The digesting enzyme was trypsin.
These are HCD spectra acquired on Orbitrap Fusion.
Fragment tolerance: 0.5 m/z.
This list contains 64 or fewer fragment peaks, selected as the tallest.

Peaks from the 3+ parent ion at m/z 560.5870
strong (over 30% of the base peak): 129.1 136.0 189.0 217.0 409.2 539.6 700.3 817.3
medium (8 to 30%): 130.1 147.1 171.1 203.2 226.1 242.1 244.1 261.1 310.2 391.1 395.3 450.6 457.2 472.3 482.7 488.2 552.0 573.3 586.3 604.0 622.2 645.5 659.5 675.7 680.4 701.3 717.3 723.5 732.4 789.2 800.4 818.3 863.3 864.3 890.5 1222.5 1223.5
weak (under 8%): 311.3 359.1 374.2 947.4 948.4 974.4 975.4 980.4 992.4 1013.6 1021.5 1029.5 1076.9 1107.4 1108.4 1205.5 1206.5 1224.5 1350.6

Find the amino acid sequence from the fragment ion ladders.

For the precursor at m/z 560.5870 in charge state 3+, the neutral mass is 1678.739 Da.

Start at 19.018 (water plus a proton) and follow the y series from the C-terminus:
y1 147.1: +128.1 = K/Q
y2 310.2: +163.1 = Y
y3 457.2: +147.0 = F
y4 586.3: +129.1 = E
y5 700.3: +114.0 = N
y6 863.3: +163.0 = Y
y7 992.4: +129.1 = E
y8 1107.4: +115.0 = D
y9 1222.5: +115.1 = D
y10 1350.6: +128.1 = K/Q
The last y ion falls 329.1 short of MH+, which corresponds to a stretch that the mass alone does not identify

b fragments, read from the N-terminus, starting with one proton (1.007):
b2 217.0: +216.0 = a mass that would fit C + L/I, or D + T, or E + S
b? 573.3: +356.3 = a stretch that the mass alone does not identify
b? 817.3: +244.0 = a mass that would fit D + E, or F + P, or L/I + M, or M(+15.99) + P
b? 980.4: +163.1 = Y

The complement of y 1350.6 lies 113.2 from b 217.0: L/I

What the steps support is (216.0 Da)L(K/Q)DDEYNEFY(K/Q); they leave the rest open. L stands for leucine or isoleucine, which have the same mass.

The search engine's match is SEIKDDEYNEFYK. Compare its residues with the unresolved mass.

Gap 216.0 -> SE (216.075)
The peptide's calculated mass is 1678.736 Da.

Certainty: 0.99
Matched peaks:
- 147.1: y1
- 310.2: y2
- 457.2: y3
- 586.3: y4
- 700.3: y5
- 863.3: y6
- 992.4: y7
- 1107.4: y8
- 1222.5: y9
- 1350.6: y10
- 675.7: y10(2+)
- 732.4: y11(2+)
- 217.0: b2
- 573.3: b5
- 817.3: b7
- 409.2: b7(2+)
- 980.4: b8
- 129.1: y1-H2O
- 974.4: y7-H2O
- 975.4: y7-NH3
- 723.5: y11-H2O(2+)
- 189.0: a2
- 136.0: immonium Y
- 701.3: y5 M+1
- 818.3: b7 M+1
- 1108.4: y8 M+1